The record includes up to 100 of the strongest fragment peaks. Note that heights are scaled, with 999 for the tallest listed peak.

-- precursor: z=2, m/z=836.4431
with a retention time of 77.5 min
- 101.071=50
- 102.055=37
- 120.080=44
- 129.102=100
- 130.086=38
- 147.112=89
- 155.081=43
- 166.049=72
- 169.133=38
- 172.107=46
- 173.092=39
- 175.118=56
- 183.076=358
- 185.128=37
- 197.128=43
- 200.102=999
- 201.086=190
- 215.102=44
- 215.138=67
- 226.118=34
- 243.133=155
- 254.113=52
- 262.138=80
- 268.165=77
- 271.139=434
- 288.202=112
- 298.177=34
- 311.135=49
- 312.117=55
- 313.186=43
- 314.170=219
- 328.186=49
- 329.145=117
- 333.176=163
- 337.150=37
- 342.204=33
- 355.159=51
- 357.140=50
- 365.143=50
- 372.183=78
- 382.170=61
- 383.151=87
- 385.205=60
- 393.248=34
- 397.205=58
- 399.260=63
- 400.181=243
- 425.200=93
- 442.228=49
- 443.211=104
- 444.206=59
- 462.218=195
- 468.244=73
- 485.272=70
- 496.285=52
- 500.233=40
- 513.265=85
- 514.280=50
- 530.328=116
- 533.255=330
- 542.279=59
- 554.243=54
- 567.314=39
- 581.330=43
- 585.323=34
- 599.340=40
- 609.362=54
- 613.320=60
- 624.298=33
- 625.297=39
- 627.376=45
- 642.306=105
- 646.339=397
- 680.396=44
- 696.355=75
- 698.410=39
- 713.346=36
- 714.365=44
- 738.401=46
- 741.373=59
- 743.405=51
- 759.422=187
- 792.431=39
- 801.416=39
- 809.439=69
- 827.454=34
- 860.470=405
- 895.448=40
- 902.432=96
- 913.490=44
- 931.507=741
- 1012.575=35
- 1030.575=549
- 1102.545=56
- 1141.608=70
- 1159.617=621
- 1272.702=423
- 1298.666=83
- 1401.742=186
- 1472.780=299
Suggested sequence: AQAELEVATILAEADK - confident
Modified residues: none | Chemical formula: C72H122N18O27 | Intensity explained: 77% | Bond coverage: 14 of 15 | Neutral mass: 1670.872 Da | Order not fixed by the main ion series: A1-Q2
Peak identities: {"imm. Q": 101.071, "imm. E": 102.055, "y1-H2O": 129.102, "y1-NH3": 130.086, "y1": 147.112, "AT-H2O internal": 155.081, "a2": 172.107, "AT internal": 173.092, "b2-NH3": 183.076, "LA internal": 185.128, "TI-H2O internal": 197.128, "b2": 200.102, "AE internal": 201.086, "TI internal": 215.138, "EL internal": 243.133, "b3-NH3": 254.113, "y2": 262.138, "b3": 271.139, "QAE-H2O internal": 311.135, "AEL internal": 314.170, "QAE internal": 329.145, "y3": 333.176, "LEV internal": 342.204, "b4-H2O": 382.170, "b4-NH3": 383.151, "LAEA internal": 385.205, "ATIL internal": 399.260, "b4": 400.181, "QAEL internal": 442.228, "AELE internal": 443.211, "y4-H2O": 444.206, "y4": 462.218, "a5": 485.272, "b5": 513.265, "y5": 533.255, "b6-H2O": 624.298, "b6": 642.306, "y6": 646.339, "b7": 741.373, "y7": 759.422, "y8": 860.470, "b9-H2O": 895.448, "y9-H2O": 913.490, "y9": 931.507, "y10": 1030.575, "y11-H2O": 1141.608, "y11": 1159.617, "y12": 1272.702, "y13": 1401.742, "y14": 1472.780}

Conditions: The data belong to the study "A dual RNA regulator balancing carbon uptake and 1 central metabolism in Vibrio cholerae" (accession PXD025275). organism=Vibrio cholerae O1 biovar El Tor str. N16961. Sample conditions: material: cell lysate immunoprecipitate; genotype: wild type with SPA-tagged vcdP over-expression plasmid; treatment: anti-FLAG pull-down; medium: LB; time: mid-log phase. Cleavage enzyme: trypsin. MS2 spectra: HCD, acquired on Q Exactive Plus.